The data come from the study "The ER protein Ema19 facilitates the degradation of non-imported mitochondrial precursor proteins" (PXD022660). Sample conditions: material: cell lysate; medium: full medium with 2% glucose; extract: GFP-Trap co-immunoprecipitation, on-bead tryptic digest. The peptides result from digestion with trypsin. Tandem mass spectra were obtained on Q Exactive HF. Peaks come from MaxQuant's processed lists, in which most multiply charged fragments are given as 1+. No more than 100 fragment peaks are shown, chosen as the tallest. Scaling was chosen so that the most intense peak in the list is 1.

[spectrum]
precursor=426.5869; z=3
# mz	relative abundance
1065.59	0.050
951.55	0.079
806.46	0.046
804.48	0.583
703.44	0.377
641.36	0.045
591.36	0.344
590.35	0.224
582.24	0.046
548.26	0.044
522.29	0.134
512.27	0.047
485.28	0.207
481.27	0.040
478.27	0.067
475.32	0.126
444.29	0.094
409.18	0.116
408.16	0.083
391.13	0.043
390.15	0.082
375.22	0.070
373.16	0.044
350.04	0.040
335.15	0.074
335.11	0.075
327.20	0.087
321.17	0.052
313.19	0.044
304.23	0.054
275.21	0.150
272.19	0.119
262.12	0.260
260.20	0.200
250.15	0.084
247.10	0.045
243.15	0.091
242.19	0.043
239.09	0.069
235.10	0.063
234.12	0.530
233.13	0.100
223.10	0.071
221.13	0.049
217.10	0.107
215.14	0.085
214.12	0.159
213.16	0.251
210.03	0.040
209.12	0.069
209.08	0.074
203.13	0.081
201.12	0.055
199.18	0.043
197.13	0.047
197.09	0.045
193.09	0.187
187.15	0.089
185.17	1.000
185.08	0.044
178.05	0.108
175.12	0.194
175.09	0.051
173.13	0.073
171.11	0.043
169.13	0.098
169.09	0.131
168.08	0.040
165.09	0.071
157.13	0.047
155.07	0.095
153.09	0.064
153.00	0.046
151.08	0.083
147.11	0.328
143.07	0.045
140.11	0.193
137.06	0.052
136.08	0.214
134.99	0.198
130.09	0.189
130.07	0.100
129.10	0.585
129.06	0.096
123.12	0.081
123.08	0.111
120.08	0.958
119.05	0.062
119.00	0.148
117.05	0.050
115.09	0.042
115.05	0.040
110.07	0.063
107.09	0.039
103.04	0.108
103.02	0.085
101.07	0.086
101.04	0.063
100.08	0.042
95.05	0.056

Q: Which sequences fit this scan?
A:
- LVNFTLDSLKK (confidence 99%)

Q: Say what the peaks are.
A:
mz,ion
120.08,immonium F
129.10,y1-H2O
130.09,y1-NH3
147.11,y1
185.17,a2
213.16,b2
275.21,y2
327.20,b3
475.32,y4
590.35,y5
703.44,y6
804.48,y7
951.55,y8
1065.59,y9

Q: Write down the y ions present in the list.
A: y1, y2, y4, y5, y6, y7, y8 and y9.

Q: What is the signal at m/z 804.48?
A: The peak at m/z 804.48 is the ion y7, which here means the last 7 residues (TLDSLKK), charge 1+.

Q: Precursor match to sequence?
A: m/z calculated: 426.5870. Resulting error: -0.2 ppm.